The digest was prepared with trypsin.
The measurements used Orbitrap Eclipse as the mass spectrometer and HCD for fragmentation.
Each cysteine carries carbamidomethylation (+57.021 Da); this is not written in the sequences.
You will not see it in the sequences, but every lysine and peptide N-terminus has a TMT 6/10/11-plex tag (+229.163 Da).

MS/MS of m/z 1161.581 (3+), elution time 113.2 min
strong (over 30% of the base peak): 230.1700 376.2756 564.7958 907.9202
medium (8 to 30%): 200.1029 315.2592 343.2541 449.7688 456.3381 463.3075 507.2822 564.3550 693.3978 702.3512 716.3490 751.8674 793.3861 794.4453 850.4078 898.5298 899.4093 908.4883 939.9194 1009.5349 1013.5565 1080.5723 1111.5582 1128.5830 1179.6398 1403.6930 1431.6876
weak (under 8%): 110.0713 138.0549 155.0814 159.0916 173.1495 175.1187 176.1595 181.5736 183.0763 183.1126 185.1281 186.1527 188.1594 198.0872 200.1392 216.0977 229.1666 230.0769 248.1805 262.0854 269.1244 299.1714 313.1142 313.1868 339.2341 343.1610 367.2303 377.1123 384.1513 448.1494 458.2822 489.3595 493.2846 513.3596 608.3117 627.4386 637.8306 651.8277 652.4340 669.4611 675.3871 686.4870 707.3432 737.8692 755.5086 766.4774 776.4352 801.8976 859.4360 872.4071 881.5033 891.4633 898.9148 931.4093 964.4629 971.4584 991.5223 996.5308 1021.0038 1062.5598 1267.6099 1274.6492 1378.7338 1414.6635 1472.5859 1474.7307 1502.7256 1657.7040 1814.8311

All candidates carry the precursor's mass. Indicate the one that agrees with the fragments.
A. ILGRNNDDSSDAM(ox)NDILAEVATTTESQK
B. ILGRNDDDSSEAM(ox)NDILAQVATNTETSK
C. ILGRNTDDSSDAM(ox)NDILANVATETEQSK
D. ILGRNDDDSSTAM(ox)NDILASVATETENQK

B, which is ILGRNDDDSSEAM(ox)NDILAQVATNTETSK. Per candidate, the matched b and y ions number 5 for A, 27 for B, 10 for C and 17 for D.

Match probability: 0.99
Peak annotations:
* 185.1281 = int. LA
* 198.0872 = int. TN-H2O
* 200.1029 = int. AQ
* 216.0977 = int. TN
* 230.0769 = int. ND
* 230.1700 = whole tag
* 262.0854 = int. M(ox)N
* 299.1714 = int. AQV
* 313.1868 = int. LAQ
* 315.2592 = a1
* 343.1610 = int. NDI
* 343.2541 = b1
* 376.2756 = y1
* 377.1123 = int. M(ox)ND
* 448.1494 = int. AM(ox)ND
* 449.7688 = b6++
* 456.3381 = b2
* 463.3075 = y2
* 507.2822 = b7++
* 513.3596 = b3
* 564.3550 = y3
* 564.7958 = b8++
* 608.3117 = b9++
* 651.8277 = b10++
* 652.4340 = b4-NH3
* 669.4611 = b4
* 675.3871 = y4-H2O
* 693.3978 = y4
* 707.3432 = b11-H2O++
* 716.3490 = b11++
* 751.8674 = b12++
* 766.4774 = b5-NH3
* 776.4352 = y5-H2O
* 794.4453 = y5
* 881.5033 = b6-NH3
* 891.4633 = y6-NH3
* 898.5298 = b6
* 908.4883 = y6
* 931.4093 = b15-NH3++
* 939.9194 = b15++
* 991.5223 = y7-H2O
* 996.5308 = b7-NH3
* 1009.5349 = y7
* 1013.5565 = b7
* 1062.5598 = y8-H2O
* 1080.5723 = y8
* 1111.5582 = b8-NH3
* 1128.5830 = b8
* 1179.6398 = y9
* 1378.7338 = y11
* 1403.6930 = a11
* 1414.6635 = b11-NH3
* 1431.6876 = b11
* 1474.7307 = a12
* 1502.7256 = b12
* 1814.8311 = b15-CH4SO